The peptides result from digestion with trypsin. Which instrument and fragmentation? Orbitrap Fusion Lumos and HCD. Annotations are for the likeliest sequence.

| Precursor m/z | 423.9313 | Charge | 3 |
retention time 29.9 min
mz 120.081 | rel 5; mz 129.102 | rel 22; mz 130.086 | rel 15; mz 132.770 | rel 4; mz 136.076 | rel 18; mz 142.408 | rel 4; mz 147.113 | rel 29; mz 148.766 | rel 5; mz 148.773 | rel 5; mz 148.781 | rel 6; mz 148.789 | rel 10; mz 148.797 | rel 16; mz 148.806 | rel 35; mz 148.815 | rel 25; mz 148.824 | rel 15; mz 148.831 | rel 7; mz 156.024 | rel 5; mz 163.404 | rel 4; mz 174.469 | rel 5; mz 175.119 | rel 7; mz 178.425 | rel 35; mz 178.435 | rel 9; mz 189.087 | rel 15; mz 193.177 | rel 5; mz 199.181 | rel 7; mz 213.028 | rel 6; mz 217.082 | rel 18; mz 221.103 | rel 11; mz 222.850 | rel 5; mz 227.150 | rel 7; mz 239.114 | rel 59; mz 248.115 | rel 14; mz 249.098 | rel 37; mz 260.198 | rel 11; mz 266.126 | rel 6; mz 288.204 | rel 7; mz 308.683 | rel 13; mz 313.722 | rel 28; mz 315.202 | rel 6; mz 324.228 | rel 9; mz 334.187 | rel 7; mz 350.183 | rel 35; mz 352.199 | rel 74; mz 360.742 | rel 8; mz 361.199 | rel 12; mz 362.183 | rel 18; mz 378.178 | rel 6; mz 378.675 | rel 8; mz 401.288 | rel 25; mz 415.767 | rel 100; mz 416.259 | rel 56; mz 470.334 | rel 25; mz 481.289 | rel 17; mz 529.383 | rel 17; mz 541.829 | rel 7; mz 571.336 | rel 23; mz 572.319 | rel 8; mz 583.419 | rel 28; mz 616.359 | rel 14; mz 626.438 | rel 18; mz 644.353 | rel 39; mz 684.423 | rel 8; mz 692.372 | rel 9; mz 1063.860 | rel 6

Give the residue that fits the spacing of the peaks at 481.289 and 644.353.
The spacing of 163.064 matches tyrosine (Y), whose residue mass is 163.063.

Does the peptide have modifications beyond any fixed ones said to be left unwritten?
No modifications to list.

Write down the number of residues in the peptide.
11 amino acid residues.

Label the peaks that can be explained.
175.119 [y1], 288.204 [y2], 401.288 [y3], 529.383 [y4], 626.438 [y5], 313.722 [y5++], 481.289 [b5], 644.353 [b6], 541.829 [y9-NH3++], 616.359 [a6], 136.076 [immonium Y]

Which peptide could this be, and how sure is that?
AVRPGYPKLIR 0.99

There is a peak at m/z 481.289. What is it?
m/z: 481.289 | Ion: b5 | Description: the first 5 residues (AVRPG), charge 1+